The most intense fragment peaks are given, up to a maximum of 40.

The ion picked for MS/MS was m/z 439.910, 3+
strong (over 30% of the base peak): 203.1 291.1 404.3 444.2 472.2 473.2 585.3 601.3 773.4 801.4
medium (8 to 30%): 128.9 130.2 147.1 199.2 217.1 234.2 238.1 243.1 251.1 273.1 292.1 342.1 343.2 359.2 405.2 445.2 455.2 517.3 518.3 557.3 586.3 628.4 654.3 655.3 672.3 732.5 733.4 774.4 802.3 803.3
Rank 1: RWELSEIIGSK
Confidence in the match: high
Modified residues: none
Intensity explained: 68%
Bond coverage: 9 of 10
Protein: Small ribosomal subunit protein uS17 (rpsQ, Q110B6)
Protein positions: 70-80
Observed mass: 1316.708 Da
Assignments: 147.1 = y1, 203.1 = y4++, 217.1 = y2-NH3, 234.2 = y2, 273.1 = y3-H2O, 291.1 = y3, 343.2 = b2, 404.3 = y4, 405.2 = y4 M+1, 444.2 = a3, 455.2 = b3-NH3, 472.2 = b3, 473.2 = b3 M+1, 517.3 = y5, 518.3 = y5 M+1, 557.3 = a4, 585.3 = b4, 654.3 = b5-H2O, 655.3 = b5-H2O M+1, 672.3 = b5, 801.4 = b6, 802.3 = b6 M+1

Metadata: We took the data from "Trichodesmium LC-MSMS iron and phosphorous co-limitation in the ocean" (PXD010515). The sample was taken from Trichodesmium erythraeum IMS101. Sample conditions: strain: IMS101. The digest was prepared with trypsin. Measured on Orbitrap Fusion. Low-resolution MS/MS; allow 0.5 m/z on fragment masses.